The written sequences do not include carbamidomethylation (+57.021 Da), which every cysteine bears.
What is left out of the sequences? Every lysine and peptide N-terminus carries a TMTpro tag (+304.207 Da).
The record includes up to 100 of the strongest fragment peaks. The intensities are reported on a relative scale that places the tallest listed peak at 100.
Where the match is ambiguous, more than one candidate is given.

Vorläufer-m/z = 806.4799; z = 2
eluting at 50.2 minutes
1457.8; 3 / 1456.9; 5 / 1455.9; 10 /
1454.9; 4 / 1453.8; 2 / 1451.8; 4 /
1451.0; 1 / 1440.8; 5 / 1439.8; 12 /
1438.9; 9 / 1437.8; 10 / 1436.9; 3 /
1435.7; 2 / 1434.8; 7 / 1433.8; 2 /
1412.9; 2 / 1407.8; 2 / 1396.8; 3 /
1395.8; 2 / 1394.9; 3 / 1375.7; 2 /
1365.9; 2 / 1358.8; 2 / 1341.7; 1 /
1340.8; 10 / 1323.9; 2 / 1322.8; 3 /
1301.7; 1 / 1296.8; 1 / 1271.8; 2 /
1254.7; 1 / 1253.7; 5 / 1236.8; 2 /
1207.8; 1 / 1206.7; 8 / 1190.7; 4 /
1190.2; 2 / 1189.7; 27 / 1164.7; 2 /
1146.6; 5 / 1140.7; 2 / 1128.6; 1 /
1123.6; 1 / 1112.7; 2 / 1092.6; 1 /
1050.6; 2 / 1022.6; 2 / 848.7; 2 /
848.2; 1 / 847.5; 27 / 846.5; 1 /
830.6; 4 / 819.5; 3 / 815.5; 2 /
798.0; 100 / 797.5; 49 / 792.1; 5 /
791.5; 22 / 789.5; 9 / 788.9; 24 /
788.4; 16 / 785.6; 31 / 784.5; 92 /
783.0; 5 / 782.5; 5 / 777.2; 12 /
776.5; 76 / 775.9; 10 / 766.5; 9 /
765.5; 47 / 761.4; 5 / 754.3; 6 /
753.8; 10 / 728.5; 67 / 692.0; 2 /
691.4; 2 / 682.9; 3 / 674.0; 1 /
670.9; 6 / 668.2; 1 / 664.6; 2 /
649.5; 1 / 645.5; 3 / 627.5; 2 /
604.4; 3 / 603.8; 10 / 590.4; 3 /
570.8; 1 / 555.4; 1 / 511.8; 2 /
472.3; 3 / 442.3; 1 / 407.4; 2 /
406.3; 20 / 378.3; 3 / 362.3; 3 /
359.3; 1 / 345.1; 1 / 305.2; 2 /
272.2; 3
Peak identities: 797.5 precursor-H2O²⁺; 765.5 y7; 1189.7 y11-NH3; 847.5 b5; 406.3 b1; 1437.8 b11; 1340.8 b10; 603.8 y11²⁺; 1438.9 b11 iso1; 766.5 y7 iso1; 1206.7 y11; 1253.7 b9; 830.6 b5-NH3; 819.5 a5; 590.4 b3; 378.3 a1; 472.3 y4; 1322.8 b10-H2O; 272.2 y2; 1112.7 a8; 1236.8 b9-NH3; 511.8 y9²⁺; 1140.7 b8; 407.4 b1 iso1; 1341.7 b10 iso1; 1207.8 y11 iso1; 359.3 y3; 1254.7 b9 iso1
Possible identities:
* TPSTRPPVLSPR, 0.99
Elemental formula: C65[13C]7H123N19[15N]2O20; Intensity explained: 29%; Backbone bonds with an ion: 7 of 11; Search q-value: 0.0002; Organism: Streptomyces formicae; Neutral mass: 1610.945 Da; Residues the ladder does not order: P2-S3, T4-R5, P6-V8

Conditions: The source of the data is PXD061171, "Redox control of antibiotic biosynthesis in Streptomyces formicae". The sample derives from Streptomyces formicae. Recorded for this sample: material: whole-cell biomass; medium: SFM agar; time: 5 days growth. The peptides come from proteins digested with trypsin. Measured on Orbitrap Eclipse (CID). Low-resolution MS/MS; allow 0.5 m/z on fragment masses.